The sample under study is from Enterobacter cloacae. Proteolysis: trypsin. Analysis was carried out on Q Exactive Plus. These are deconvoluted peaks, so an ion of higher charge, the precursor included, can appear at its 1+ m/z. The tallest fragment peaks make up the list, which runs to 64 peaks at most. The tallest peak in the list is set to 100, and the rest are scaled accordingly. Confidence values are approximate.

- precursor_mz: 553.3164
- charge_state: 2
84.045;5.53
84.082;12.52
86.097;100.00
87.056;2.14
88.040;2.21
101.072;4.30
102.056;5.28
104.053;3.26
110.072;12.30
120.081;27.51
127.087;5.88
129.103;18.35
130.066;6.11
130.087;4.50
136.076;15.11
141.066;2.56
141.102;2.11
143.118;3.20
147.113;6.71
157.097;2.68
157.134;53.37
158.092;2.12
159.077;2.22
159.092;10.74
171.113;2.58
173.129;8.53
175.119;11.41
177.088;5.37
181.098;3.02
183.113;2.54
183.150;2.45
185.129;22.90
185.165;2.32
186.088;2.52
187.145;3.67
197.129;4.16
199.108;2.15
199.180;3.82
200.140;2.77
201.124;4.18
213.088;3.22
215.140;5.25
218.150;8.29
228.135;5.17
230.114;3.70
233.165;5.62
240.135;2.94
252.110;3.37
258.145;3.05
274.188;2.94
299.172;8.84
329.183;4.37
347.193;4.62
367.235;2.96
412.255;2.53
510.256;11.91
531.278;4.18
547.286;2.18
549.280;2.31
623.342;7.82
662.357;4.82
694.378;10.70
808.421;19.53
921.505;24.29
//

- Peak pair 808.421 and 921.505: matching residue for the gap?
  The gap amounts to 113.084; the matching residue is leucine or isoleucine (L/I) at residue mass 113.084.

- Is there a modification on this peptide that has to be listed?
  None to report.

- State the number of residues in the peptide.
  Length: 10 residues.

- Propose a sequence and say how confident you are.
  AILNALYEAK
How sure: 99%
Not ruled out: none found

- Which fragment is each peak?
  147.113  y1
218.150  y2
347.193  y3
510.256  y4
623.342  y5
694.378  y6
808.421  y7
921.505  y8
185.129  b2
412.255  b4
129.103  y1-H2O
130.087  y1-NH3
200.140  y2-H2O
201.124  y2-NH3
329.183  y3-H2O
157.134  a2
158.092  internal-NA-CO
186.088  internal-NA
228.135  internal-LN
299.172  internal-LNA
84.045  imm(E-H2O)
84.082  imm(K-NH3)
86.097  imm(L/I)
87.056  imm(N)
102.056  imm(E)
136.076  imm(Y)